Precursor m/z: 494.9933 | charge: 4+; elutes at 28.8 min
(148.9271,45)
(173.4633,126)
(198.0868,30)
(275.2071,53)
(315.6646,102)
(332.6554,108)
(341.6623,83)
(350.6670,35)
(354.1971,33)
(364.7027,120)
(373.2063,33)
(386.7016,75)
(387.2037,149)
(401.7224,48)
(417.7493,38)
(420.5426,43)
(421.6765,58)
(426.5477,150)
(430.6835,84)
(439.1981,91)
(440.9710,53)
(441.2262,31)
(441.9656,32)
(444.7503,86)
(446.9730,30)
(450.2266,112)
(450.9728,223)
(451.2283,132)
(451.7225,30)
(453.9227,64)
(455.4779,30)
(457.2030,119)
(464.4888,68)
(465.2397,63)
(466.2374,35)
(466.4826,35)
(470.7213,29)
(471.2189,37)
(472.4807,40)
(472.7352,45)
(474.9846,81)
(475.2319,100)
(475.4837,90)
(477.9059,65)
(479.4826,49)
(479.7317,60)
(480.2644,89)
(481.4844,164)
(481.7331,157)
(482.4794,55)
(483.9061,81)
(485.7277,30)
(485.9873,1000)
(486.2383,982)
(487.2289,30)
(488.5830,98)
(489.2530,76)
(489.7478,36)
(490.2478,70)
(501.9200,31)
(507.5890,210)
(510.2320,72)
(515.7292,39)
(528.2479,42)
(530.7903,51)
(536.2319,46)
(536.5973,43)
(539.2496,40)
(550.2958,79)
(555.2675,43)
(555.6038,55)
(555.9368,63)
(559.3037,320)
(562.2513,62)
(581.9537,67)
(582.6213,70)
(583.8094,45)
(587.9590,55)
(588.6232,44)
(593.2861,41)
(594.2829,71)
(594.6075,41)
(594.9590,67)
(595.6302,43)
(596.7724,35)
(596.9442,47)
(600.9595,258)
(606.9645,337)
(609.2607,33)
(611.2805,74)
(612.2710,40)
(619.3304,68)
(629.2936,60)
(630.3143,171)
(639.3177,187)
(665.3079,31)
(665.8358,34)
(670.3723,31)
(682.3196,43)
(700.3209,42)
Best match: GTGPGSATAC[Carbamidomethyl]GTASSARPDKK
Probability: 99%
Modifications: carbamidomethylation on C10
Mass error: +3.0 ppm
Matched intensity: 30%
Protein match: Microtubule cross-linking factor 2 (Mtcl2, E1U8D0)
Observed mass: 1975.944 Da
Marked peaks: 606.96 = y_19+++, 559.30 = y_11++, 507.59 = y_15+++, 639.32 = y_12++, 630.31 = y_12-H2O++, 426.55 = y_12+++, 457.20 = b_6+, 450.23 = y_13+++, 439.20 = b_6-H2O+, 480.26 = y_9++, 444.75 = y_8++, 483.91 = y_14+++, 550.30 = y_11-H2O++, 611.28 = b_8-H2O+, 510.23 = b_7-H2O+, 555.94 = y_17+++ M+1, 629.29 = b_8+, 555.60 = y_17+++, 587.96 = y_18+++, 275.21 = y_2+, 530.79 = y_10++, 682.32 = b_9-H2O+, 536.60 = y_16+++, 528.25 = b_7+, 700.32 = b_9+, 665.84 = y_13-H2O++, 354.20 = y_10+++, 373.21 = y_11+++, 198.09 = b_3-H2O+, 455.48 = y_19++++

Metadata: The sample was sourced from Mus musculus. Recorded for this sample: run type: fraction series; strain: C57BL/6; material: cerebellum; extract: synaptosome fraction; treatment: DSSO cross-linking; fraction: SCX fraction 18. The protease used was trypsin. Acquisition details: instrument LTQ Orbitrap Elite, fragmentation CID.